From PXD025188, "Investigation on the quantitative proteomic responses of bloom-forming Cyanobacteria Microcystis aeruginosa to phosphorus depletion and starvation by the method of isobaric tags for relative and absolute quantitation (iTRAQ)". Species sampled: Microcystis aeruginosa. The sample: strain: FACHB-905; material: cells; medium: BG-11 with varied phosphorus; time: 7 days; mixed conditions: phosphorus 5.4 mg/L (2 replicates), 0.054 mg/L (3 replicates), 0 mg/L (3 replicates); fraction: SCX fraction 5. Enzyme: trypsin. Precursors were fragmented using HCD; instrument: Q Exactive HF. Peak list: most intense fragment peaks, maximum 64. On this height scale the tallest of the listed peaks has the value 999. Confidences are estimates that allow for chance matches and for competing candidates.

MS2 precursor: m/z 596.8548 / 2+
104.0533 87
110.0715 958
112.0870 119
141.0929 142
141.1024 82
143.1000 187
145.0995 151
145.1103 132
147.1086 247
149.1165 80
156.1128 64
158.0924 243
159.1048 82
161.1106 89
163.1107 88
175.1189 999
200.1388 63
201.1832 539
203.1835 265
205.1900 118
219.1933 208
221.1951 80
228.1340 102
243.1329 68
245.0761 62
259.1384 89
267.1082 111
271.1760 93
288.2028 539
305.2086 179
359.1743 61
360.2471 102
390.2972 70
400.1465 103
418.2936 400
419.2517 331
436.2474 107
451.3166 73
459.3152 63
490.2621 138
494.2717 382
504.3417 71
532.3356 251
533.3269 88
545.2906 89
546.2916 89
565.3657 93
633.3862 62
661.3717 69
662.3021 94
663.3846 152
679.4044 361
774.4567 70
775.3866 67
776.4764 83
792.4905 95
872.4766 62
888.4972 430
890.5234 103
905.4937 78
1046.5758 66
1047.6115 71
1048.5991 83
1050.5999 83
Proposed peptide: (itraq8)-NIMLEIR
Assignment confidence: high
PTMs: an iTRAQ 8-plex tag on the N-terminus; Formula: C45[13C]7H93N14[15N]O14S; Calculated monoisotopic mass: 1191.6952 Da; Precursor error: -0.2 ppm; Share of listed intensity explained: 33%; Bond coverage: 6 of 6; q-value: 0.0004; Neutral mass: 1191.695 Da; Residues whose order the peaks leave open: none
What each peak is: 104.0533 [imm(M)]; 112.0870 [imm(R-17)]; 158.0924 [y1-17]; 175.1189 [y1]; 271.1760 [y2-17]; 288.2028 [y2]; 419.2517 [b1]; 504.3417 [a2]; 532.3356 [b2]; 661.3717 [y5]; 663.3846 [b3]; 774.4567 [y6]; 776.4764 [b4]; 888.4972 [b5-17]; 905.4937 [b5]